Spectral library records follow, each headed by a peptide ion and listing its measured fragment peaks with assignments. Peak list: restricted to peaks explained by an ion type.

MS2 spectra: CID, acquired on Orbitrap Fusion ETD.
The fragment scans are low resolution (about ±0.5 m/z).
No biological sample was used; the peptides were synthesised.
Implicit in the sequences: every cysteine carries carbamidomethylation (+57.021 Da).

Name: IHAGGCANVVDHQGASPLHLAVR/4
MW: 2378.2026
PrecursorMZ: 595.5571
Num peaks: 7
251.1 186 b2+
458.2 270 y4+
459.2 92 y4+ isotope
577.3 746 y5-H2O+
643.3 117 y12++
710.6 999 y21+++
750.5 188 y14++
ID confidence: 0.99

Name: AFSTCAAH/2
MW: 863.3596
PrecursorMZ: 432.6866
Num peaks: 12
191.1 166 a2+
219.1 177 b2+
314.7 69 y6-H2O++
323.7 27 y6++
389.2 24 b4-H2O+
397.3 30 y7++
423.8 999 prec-H2O++
458.2 39 y4+
559.2 49 y5+
610.3 26 a6+
646.3 479 y6+
647.2 97 y6+ isotope
ID confidence: 0.99

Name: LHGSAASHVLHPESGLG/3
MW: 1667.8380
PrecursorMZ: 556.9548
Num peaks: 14
251.1 232 b2+
381.2 147 b8++
431.0 180 b9++
494.3 979 b15+++
519.4 476 y16+++ or b6-H2O+
532.1 996 b16+++
537.3 221 b6+
668.9 199 b13++
710.0 968 y15++
712.4 162 b14++
732.0 430 b15-H2O++
741.0 999 b15++
797.5 326 b16++
809.3 141 y8+
ID confidence: 0.99

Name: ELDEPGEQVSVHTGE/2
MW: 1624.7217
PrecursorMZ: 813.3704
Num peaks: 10
443.2 120 y4+
570.3 332 y11++
629.3 354 y6+
728.5 208 y7+
804.2 999 prec-H2O++
856.4 112 y8+
997.4 172 b9+
1139.5 670 y11+
1140.6 242 y11+ isotope
1183.5 140 b11+
ID confidence: 0.99